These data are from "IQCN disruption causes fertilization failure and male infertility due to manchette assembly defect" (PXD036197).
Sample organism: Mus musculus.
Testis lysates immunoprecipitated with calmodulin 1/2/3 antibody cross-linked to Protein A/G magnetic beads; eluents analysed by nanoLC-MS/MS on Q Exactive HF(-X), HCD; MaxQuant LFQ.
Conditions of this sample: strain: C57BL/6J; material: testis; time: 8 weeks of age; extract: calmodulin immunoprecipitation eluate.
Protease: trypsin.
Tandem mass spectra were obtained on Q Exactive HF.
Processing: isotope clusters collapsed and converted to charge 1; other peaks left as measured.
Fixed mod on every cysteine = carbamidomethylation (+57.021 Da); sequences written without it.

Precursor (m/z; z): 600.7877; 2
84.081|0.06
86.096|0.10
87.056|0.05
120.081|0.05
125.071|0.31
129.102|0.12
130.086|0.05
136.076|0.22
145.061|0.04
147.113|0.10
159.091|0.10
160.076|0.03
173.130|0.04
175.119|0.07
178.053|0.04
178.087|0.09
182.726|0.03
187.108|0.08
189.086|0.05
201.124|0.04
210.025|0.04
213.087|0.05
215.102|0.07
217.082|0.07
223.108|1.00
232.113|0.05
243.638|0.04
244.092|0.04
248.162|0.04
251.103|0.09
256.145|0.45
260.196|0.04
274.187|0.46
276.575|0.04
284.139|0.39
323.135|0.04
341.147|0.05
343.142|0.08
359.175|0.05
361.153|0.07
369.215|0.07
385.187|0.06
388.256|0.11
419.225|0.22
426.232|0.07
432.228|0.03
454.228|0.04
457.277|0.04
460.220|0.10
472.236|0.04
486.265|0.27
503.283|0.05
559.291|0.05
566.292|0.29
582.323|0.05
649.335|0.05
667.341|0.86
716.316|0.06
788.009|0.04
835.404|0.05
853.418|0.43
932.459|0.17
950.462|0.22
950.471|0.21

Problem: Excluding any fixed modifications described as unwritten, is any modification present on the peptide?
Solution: No.

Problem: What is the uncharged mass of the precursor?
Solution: With 1.00728 as the proton mass, (m/z − 1.00728) × 2 = 1199.561 Da.

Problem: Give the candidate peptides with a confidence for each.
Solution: SYPWTFGGGTK
P(correct): 99%
Could also be: n/a

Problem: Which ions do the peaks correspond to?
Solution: 223.11 = a2, 667.34 = y7, 256.15 = PW-CO internal, 853.42 = y8, 284.14 = PW internal, 566.29 = y6, 136.08 = imm(Y), 419.23 = y5, 950.47 = y9, 932.46 = y9-H2O, 129.10 = y1-H2O, 147.11 = y1, 159.09 = imm(W), 251.10 = b2, 84.08 = imm(K-NH3), 385.19 = PWT internal, 130.09 = y1-NH3, 835.40 = y8-H2O, 120.08 = imm(F), 649.34 = y7-H2O, 248.16 = y2

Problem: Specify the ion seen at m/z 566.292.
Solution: The m/z 566.292 peak is y6, meaning the last 6 residues (FGGGTK), charge 1+.